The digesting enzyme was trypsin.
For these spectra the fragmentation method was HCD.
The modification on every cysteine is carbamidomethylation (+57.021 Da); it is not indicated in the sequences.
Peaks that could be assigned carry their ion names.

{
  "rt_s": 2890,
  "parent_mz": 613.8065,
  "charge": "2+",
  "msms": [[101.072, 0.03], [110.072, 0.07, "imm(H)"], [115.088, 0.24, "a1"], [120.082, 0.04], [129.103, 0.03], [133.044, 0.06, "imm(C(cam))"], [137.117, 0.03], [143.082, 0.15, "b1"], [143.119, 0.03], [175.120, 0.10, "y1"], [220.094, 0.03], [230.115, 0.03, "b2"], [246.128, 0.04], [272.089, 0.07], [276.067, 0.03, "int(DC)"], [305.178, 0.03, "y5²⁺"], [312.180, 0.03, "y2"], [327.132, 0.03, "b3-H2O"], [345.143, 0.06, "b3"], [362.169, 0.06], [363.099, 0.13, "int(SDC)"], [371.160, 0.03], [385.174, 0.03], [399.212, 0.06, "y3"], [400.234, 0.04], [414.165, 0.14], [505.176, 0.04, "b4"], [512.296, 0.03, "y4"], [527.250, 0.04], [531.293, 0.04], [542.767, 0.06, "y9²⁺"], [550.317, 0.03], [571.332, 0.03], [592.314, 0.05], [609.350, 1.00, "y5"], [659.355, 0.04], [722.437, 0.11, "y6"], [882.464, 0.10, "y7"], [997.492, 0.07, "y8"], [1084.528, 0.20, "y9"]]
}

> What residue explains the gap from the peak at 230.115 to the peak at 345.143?
Spacing 115.028 -> aspartate (D), residue mass 115.027.

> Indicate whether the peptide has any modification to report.
Yes; carbamylation on the N-terminus.

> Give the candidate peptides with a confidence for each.
[Carbamyl]-VSDCIPLSHR - very strong, 99%

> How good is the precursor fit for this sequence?
Against the calculated m/z of 613.8010, the error is +9.0 ppm.

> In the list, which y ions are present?
y1, y2, y3, y4, y5, y6, y7, y8 and y9.

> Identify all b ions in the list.
b1, b2, b3 and b4.

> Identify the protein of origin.
Unconventional myosin-Ig (MYO1G, B0I1T2), residues 976 to 985.